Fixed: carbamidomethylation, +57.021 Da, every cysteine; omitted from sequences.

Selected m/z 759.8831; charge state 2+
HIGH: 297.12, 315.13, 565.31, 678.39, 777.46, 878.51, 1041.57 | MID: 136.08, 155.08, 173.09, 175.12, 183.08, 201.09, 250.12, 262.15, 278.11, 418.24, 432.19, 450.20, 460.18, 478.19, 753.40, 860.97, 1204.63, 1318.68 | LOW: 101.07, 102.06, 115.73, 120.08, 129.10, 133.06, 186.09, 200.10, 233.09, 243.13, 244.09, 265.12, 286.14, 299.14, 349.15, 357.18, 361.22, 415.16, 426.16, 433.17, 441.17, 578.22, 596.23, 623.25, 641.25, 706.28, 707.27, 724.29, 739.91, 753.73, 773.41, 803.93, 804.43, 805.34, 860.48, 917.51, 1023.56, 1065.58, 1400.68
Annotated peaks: y1 at 175.12, y2 at 262.15, y3 at 361.22, y4 at 418.24, y5 at 565.31, y6 at 678.39, y7 at 777.46, y8 at 878.51, y9 at 1041.57, y10 at 1204.63, y11 at 1318.68, b2 at 201.09, b3 at 315.13, b4 at 478.19, b5 at 641.25, y9-H2O at 1023.56, b2-H2O at 183.08, b3-H2O at 297.12, b4-H2O at 460.18, b5-H2O at 623.25, b6-H2O at 724.29, a1 at 102.06, a2 at 173.09, a4 at 450.20, internal AN at 186.09, internal NY-CO at 250.12, internal YT at 265.12, internal NY at 278.11, internal ANY at 349.15, internal NYY at 441.17, imm. F at 120.08, imm. Y at 136.08
Rank 1: EANYYTVLFGVSR
P(correct): 99%
Other contenders: none close
Molecular formula: C70H103N17O21 | Error: +0.1 ppm | Matched intensity: 80% | Bonds covered: 11 of 12 | Measured neutral mass: 1517.752 Da

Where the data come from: This one is from Marchantia polymorpha. Recorded for this sample: run type: fraction series; material: thallus with rhizoids; pooled conditions: Tak-1, Tak-2, Mpfer-1, Mpmri-1; extract: strong cation exchange fractionation; fraction: SCX fraction 8. Enzymatic digestion was performed using trypsin. For these measurements the instrument was Q Exactive Plus and fragmentation was done by HCD.